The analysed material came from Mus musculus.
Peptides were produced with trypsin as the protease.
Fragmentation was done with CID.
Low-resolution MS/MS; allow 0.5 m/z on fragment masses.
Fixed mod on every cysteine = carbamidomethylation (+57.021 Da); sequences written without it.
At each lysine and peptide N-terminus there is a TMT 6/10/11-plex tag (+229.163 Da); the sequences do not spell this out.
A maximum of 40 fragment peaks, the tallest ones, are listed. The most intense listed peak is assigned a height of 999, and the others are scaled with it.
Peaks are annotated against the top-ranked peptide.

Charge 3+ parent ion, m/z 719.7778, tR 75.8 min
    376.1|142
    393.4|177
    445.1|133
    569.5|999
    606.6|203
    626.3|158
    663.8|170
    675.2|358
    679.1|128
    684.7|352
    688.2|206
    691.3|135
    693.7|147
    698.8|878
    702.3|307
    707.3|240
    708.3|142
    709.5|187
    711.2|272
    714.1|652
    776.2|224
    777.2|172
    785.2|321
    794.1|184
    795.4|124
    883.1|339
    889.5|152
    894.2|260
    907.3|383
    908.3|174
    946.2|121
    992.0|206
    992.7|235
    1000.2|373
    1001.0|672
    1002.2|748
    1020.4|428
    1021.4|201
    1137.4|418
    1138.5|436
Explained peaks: {"785.2": "y5", "1137.4": "y9", "569.5": "y9(2+)", "626.3": "y10(2+) +L", "883.1": "y15(2+)", "707.3": "b4", "794.1": "b5 +S", "907.3": "b6 +I", "1020.4": "b7 +L", "894.2": "b13(2+)", "992.0": "b15(2+) +PV", "711.2": "y4-17", "776.2": "b5-18", "679.1": "a4", "708.3": "b4 13C", "908.3": "b6 13C", "1021.4": "b7 13C"}
Match: YNSLSILPAALGKPVR (firm, 99%)
Monoisotopic mass: 2156.3087 Da
Backbone bonds with an ion: 8 of 15
Species: Mus musculus
Observed mass: 2156.312 Da
Residues whose order the peaks leave open: N2-L4, P8-L11, G12-K13, P14-V15